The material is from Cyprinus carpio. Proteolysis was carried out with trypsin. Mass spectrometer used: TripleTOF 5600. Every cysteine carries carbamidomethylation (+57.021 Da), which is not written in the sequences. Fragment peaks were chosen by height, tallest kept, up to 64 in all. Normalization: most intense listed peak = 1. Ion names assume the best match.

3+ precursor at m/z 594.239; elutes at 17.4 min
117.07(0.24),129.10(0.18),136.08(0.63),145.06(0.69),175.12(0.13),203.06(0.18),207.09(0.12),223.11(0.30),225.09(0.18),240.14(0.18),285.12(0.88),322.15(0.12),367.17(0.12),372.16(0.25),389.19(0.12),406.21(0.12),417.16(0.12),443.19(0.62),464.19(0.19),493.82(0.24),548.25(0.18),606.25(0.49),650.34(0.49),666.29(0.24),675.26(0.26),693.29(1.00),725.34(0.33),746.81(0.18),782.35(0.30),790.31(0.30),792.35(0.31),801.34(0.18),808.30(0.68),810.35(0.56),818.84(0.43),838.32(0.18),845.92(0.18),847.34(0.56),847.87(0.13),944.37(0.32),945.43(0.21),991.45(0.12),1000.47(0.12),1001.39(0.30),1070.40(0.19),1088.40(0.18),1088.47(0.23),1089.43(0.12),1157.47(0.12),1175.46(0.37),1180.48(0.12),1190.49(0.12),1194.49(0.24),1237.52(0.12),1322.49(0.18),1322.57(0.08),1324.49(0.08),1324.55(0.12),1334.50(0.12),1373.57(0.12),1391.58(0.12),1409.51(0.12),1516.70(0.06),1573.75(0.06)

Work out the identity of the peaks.
285.12: y2; 443.19: y4; 606.25: y5; 693.29: y6; 808.30: y7; 746.81: y12(2+); 790.31: y13(2+); 818.84: y14(2+); 847.34: y15(2+); 145.06: b2; 810.35: b8; 1175.46: b11; 675.26: y6-18; 838.32: y15-18(2+); 1070.40: b10-18; 1157.47: b11-18; 117.07: a2; 136.08: imm Y

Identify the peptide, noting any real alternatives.
SGGSYRDSYDSYASHE, 99%